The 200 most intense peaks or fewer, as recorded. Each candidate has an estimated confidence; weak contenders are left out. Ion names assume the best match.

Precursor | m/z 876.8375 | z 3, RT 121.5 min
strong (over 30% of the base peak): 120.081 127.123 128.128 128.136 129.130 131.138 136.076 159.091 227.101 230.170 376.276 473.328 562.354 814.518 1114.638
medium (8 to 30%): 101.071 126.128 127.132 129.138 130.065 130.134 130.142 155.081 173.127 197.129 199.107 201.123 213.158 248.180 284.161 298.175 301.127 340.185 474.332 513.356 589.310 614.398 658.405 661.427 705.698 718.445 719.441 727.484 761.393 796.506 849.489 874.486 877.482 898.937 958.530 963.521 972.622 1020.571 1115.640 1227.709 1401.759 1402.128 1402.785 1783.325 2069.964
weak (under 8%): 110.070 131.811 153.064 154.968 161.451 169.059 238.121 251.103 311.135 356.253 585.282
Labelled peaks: y1 376.28, y2 562.35, y3 661.43, y4 718.45, y5 849.49, y6 963.52, y10 1401.76, b3 513.36, b4 614.40, b5 727.48, b6 814.52, b8 1114.64, b9 1227.71, b6-18 796.51, IPE internal 340.19, immonium W 159.09, cleaved tag 230.17, reporter ion 126.13, reporter ion 127.12, reporter ion 127.13, reporter ion 128.13, reporter ion 128.14, reporter ion 129.13, reporter ion 129.14, reporter ion 130.13, reporter ion 130.14, reporter ion 131.14, b8 13C 1115.64
Sequences that fit:
  (tmt)-GILTLSWNIPELVNMGVWK(tmt) (very strong)
Calculated monoisotopic mass: 2627.4915 Da
Precursor mass error: -0.3 ppm
Explained intensity: 56%
Cleavages seen: 12 of 18
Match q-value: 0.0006
Observed mass: 2627.491 Da
Residues whose order the peaks leave open: G1-L3, W7-N8, P10-V13

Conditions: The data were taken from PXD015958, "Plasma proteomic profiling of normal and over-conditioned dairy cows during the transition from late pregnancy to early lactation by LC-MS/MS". The biological source of the sample is Bos taurus. The proteins had been digested by trypsin. Instrument of acquisition: Q Exactive Plus.